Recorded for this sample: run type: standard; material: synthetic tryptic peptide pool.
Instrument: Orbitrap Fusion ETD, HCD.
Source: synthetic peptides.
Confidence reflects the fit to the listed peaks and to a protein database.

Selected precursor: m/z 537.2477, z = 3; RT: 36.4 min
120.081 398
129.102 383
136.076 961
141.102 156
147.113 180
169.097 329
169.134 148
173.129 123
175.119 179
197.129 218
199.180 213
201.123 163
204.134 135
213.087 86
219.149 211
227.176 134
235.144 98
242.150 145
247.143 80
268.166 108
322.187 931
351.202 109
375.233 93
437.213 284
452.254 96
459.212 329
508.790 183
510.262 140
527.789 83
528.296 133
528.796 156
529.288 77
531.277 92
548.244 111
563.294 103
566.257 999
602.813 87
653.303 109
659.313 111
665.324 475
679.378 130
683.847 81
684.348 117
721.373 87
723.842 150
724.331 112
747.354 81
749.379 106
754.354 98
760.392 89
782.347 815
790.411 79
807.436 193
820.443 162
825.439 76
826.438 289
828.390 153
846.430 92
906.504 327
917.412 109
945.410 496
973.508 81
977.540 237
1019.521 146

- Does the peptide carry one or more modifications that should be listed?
  No, there is none to report.

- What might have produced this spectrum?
  YERFGEYVEDFR, almost certain

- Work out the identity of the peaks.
  120.081  imm. F
136.076  imm. Y
175.119  y1
322.187  y2
437.213  y3
548.244  y4-H2O
566.257  y4
653.303  b5
659.313  y10 2+
665.324  y5
723.842  y11 2+
754.354  a6
782.347  b6
828.390  y6
917.412  a7
945.410  b7

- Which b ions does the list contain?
  b5, b6 and b7.

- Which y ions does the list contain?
  y1, y2, y3, y4, y5, y6, y10 and y11.